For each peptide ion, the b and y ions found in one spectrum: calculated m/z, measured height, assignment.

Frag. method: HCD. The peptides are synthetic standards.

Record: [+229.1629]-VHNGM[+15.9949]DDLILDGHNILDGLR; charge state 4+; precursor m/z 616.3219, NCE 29
1335.738; 48 y12
1240.619; 24 b9
1222.654; 169 y11
1127.535; 60 b8
1109.570; 193 y10
1014.451; 60 b7
994.543; 169 y9
941.970; 36 y17²⁺
937.521; 84 y8
913.459; 48 y16²⁺
839.942; 301 y15²⁺
800.462; 832 y7
782.428; 157 y14²⁺
763.380; 133 b12²⁺
734.869; 157 b11²⁺
724.915; 181 y13²⁺
706.688; 36 b17³⁺
686.420; 494 y6
677.355; 60 b10²⁺
668.373; 422 y12²⁺
637.362; 84 b4
630.651; 48 b15³⁺
620.813; 277 b9²⁺
592.956; 349 b14³⁺
580.340; 108 b3
573.336; 650 y5
564.271; 771 b8²⁺
555.289; 337 y10²⁺
554.942; 169 b13³⁺
507.729; 1000 b7²⁺
497.775; 446 y9²⁺
469.264; 241 y8²⁺
466.298; 518 b2
460.251; 229 y4
450.216; 253 b6²⁺
392.702; 265 b5²⁺
345.224; 675 y3
329.239; 169 b1
319.185; 735 b4²⁺
290.674; 398 b3²⁺
233.652; 108 b2²⁺
175.119; 145 y1

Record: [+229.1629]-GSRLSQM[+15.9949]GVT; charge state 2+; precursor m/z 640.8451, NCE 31
1161.625; 20 b9
1062.556; 200 b8
1005.535; 30 b7
994.499; 20 y9
858.500; 80 b6
730.441; 40 b5
643.409; 40 b4
581.316; 1000 b9²⁺
531.782; 280 b8²⁺
530.325; 40 b3
503.271; 90 b7²⁺
429.753; 90 b6²⁺
423.191; 20 y4
374.224; 20 b2
365.724; 30 b5²⁺
287.192; 70 b1
219.134; 20 y2
120.066; 40 y1

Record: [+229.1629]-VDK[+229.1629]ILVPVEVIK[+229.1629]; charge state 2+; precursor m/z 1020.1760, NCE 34
1664.076; 30 b11
1596.086; 20 y10
1550.992; 30 b10
1451.924; 40 b9
1322.881; 30 b8
1238.828; 50 y9
1126.760; 770 b6
1125.745; 210 y8
1027.692; 440 b5
1012.660; 180 y7
914.608; 540 b4
913.592; 1000 y6
856.060; 100 y11²⁺
832.542; 70 b11²⁺
816.539; 10 y5
801.523; 220 b3
798.547; 740 y10²⁺
776.000; 180 b10²⁺
726.466; 200 b9²⁺
717.471; 120 y4
661.944; 40 b8²⁺
612.410; 10 b7²⁺
588.428; 230 y3
563.884; 200 b6²⁺
489.360; 270 y2
444.266; 280 b2
376.276; 680 y1
329.239; 100 b1

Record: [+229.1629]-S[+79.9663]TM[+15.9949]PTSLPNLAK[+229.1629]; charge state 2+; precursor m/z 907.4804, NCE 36
1169.709; 120 y9
1072.656; 20 y8
971.609; 90 y7
884.577; 100 y6
771.493; 1000 y5
674.440; 70 y4
645.252; 30 b3
560.397; 170 y3
498.216; 30 b2
447.313; 370 y2
397.169; 110 b1
376.276; 610 y1

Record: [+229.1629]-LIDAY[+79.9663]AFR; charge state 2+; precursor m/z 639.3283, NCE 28
1103.538; 310 b7
956.469; 220 b6
935.402; 270 y7
885.432; 120 b5
822.318; 240 y6
707.291; 910 y5
642.402; 70 b4
571.365; 1000 b3
456.338; 270 b2
393.224; 30 y3
343.254; 390 b1
322.187; 60 y2
175.119; 450 y1

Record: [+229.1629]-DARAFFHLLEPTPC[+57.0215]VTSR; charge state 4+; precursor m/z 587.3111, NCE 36
1159.578; 10 y10
1074.568; 30 b7
1046.494; 40 y9
937.509; 40 b6
917.451; 190 y8
820.398; 40 y7
814.443; 10 b12²⁺
790.441; 10 b5
763.919; 20 b11²⁺
719.350; 670 y6
715.393; 380 b10²⁺
650.872; 240 b9²⁺
622.298; 210 y5
594.330; 510 b8²⁺
572.335; 30 b3
543.298; 20 b12³⁺
537.788; 1000 b7²⁺
509.615; 40 b11³⁺
477.264; 70 b10³⁺
469.258; 150 b6²⁺
462.267; 130 y4
459.229; 10 y8²⁺
434.250; 30 b9³⁺
410.703; 10 y7²⁺
396.556; 70 b8³⁺
395.724; 20 b5²⁺
363.199; 70 y3
360.179; 240 y6²⁺
358.861; 120 b7³⁺
345.197; 120 b1
262.151; 20 y2
175.119; 80 y1

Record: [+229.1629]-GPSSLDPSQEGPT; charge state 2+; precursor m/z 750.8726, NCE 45
1098.563; 20 b9
970.504; 30 b8
883.472; 10 b7
786.419; 1000 b6
671.393; 160 b5
558.308; 500 b4
471.276; 170 b3
403.182; 10 y4
384.244; 40 b2
287.192; 290 b1
274.140; 90 y3
217.118; 900 y2
120.066; 20 y1

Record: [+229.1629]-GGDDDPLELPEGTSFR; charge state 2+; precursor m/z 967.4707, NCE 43
1360.674; 30 y12
1245.647; 480 y11
1148.595; 20 y10
1141.557; 30 b9
1035.510; 30 y9
1028.473; 140 b8
906.468; 220 y8
899.431; 100 b7
793.384; 210 y7
786.347; 70 b6
696.331; 30 y6
689.294; 1000 b5
574.267; 490 b4
567.289; 370 y5
510.267; 40 y4
459.240; 320 b3
409.219; 70 y3
344.213; 50 b2
322.187; 90 y2
287.192; 140 b1
175.119; 320 y1

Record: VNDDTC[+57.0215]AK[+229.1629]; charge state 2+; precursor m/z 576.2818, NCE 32
1052.488; 60 y7
938.445; 510 y6
823.418; 330 y5
708.391; 550 y4
607.344; 1000 y3
545.220; 50 b5
526.748; 40 y7²⁺
447.313; 970 y2
444.173; 120 b4
376.276; 670 y1
354.699; 60 y4²⁺
329.146; 180 b3
214.119; 390 b2

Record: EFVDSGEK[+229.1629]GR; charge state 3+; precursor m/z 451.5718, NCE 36
977.521; 10 y7
612.333; 50 y9²⁺
538.799; 460 y8²⁺
489.264; 1000 y7²⁺
431.751; 980 y6²⁺
388.235; 160 y5²⁺
359.724; 30 y4²⁺
295.203; 130 y3²⁺
277.118; 50 b2
232.140; 20 y2
175.119; 70 y1

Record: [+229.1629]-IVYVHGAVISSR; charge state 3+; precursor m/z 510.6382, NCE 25
826.453; 143 y8
704.454; 786 b4
689.394; 1000 y7
632.373; 214 y6
605.386; 357 b3
561.336; 286 y5
534.824; 214 b8²⁺
485.290; 428 b7²⁺
462.267; 214 y4
449.771; 428 b6²⁺
442.323; 71 b2
421.260; 714 b5²⁺
413.730; 714 y8²⁺
175.119; 71 y1

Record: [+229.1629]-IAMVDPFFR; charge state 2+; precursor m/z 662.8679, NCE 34
759.427; 440 b5
644.400; 30 b4
566.309; 1000 y4
545.332; 80 b3
414.291; 100 b2
343.254; 190 b1
322.187; 20 y2
175.119; 150 y1

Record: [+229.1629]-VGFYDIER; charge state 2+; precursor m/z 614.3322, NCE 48
899.426; 70 y7
811.419; 540 b5
696.392; 120 b4
695.336; 30 y5
533.328; 430 b3
532.273; 40 y4
417.246; 550 y3
386.260; 300 b2
329.239; 200 b1
304.162; 140 y2
175.119; 1000 y1

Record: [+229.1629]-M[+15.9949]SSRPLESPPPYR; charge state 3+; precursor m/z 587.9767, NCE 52
1055.552; 180 y9
958.499; 60 y8
845.415; 110 y7
716.373; 220 y6
693.362; 30 y12²⁺
649.846; 80 y11²⁺
629.341; 400 y5
606.330; 40 y10²⁺
567.295; 80 b8²⁺
551.270; 10 b3
532.288; 370 y4
528.280; 20 y9²⁺
523.779; 80 b7²⁺
464.238; 20 b2
435.235; 220 y3
377.206; 60 b1
338.182; 60 y2
315.174; 20 y5²⁺
266.648; 50 y4²⁺
175.119; 1000 y1